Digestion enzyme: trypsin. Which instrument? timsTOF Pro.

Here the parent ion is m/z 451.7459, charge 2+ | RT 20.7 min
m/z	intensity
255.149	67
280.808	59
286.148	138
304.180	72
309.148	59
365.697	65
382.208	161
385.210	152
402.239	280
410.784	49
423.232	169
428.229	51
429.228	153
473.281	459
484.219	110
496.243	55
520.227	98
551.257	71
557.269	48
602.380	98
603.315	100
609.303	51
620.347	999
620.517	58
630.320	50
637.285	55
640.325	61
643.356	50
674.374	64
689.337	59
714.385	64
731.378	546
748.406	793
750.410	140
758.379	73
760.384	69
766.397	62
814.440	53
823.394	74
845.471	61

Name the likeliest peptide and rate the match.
{"GPQFAVQR": 0.99}

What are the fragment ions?
| m/z | ion |
|---|---|
| 402.24 | y3 |
| 473.28 | y4 |
| 620.35 | y5 |
| 748.41 | y6 |
| 423.23 | y7++ |
| 286.15 | y2-NH3 |
| 603.32 | y5-NH3 |
| 731.38 | y6-NH3 |
| 484.22 | b5-NH3 |

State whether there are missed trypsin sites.
No, none.

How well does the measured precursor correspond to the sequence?
The calculated m/z equals 451.7458; accordingly, the error equals +0.3 ppm.